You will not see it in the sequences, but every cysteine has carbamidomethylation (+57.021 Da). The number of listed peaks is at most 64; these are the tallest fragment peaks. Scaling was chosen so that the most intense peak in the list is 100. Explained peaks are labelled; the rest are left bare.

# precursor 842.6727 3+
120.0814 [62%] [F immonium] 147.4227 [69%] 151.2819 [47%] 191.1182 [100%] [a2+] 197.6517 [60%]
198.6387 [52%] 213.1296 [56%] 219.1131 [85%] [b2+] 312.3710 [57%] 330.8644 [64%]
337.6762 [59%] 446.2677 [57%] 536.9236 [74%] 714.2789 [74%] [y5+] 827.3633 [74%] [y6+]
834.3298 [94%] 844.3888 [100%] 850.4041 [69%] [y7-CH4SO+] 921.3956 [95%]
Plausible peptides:
1. AFEMDTTEDNNESQSLYM(+15.99)DNR - 60%
Neutral mass: 2524.996 Da

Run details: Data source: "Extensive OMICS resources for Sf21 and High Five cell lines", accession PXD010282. Organisms in this study: Spodoptera frugiperda and Trichoplusia ni. Proteolytic enzyme: trypsin. The software merged each recognised isotope cluster into one peak at charge 1.